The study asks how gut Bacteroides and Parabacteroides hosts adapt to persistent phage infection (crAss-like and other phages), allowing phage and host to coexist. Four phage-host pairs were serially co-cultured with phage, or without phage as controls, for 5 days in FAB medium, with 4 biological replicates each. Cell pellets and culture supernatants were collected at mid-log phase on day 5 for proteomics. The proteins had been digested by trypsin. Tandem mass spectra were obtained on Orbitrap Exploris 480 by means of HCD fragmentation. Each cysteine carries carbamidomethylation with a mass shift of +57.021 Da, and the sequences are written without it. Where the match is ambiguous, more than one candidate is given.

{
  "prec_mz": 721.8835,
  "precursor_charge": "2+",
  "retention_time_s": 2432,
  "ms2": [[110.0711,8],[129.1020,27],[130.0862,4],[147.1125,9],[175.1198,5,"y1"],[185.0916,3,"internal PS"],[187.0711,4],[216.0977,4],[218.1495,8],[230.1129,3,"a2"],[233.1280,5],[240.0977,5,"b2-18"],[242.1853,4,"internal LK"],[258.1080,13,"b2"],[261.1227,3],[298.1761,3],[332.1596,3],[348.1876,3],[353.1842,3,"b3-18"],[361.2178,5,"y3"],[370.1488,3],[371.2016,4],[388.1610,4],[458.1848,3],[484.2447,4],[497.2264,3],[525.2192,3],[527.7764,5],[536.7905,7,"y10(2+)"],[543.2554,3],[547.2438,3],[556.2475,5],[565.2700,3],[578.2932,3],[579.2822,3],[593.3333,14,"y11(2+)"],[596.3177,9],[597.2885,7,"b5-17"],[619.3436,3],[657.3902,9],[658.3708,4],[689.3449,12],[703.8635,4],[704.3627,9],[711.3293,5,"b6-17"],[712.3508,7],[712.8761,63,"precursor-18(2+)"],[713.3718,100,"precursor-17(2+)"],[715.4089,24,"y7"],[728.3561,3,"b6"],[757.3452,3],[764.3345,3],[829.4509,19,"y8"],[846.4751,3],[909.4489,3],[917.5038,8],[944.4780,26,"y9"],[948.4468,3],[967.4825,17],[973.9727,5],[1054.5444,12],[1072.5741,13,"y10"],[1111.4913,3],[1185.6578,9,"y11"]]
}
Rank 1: QELKDNPSAVSVR
Est. probability: 99%
Modifications: none; Molecular formula: C60H103N19O22; Matched intensity: 57%; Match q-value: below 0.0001; Measured neutral mass: 1441.752 Da; Order not shown by the fragments: Q1-E2, P7-V10, S11-V12